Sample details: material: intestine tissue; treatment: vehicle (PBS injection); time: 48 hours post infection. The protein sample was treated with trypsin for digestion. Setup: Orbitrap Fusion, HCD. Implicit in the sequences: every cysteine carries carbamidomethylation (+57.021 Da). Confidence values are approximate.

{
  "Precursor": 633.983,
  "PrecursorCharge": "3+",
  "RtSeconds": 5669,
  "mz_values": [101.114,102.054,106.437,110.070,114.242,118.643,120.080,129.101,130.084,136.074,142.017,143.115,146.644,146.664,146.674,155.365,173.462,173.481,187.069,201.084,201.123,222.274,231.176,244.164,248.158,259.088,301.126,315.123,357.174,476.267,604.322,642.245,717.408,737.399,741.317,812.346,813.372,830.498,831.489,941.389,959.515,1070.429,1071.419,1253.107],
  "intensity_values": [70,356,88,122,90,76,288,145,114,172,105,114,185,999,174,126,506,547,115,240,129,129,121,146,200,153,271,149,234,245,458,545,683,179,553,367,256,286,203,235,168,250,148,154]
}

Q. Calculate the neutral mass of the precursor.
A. Take the m/z, subtract 1.00728, multiply what remains by 3, and you get 1898.927 Da.

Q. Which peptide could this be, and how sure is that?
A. HYPEDVAEELIQDITK, 99%

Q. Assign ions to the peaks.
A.
- 717.408: y6
- 741.317: b6
- 642.245: b5
- 604.322: y5
- 812.346: b7
- 102.054: E immonium
- 830.498: y7
- 301.126: b2
- 1070.429: b9
- 476.267: y4
- 201.084: int(AE)
- 941.389: b8
- 357.174: int(IQD)
- 248.158: y2
- 136.074: Y immonium
- 259.088: int(EE)
- 129.101: y1-H2O
- 110.070: H immonium
- 130.084: y1-NH3

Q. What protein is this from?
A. Ezrin (H4Q32_011304, A0ABQ8LWB2), residues 84 to 99.

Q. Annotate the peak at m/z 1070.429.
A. At m/z 1070.429 the ion is b9, which denotes the first 9 residues (HYPEDVAEE), charge 1+.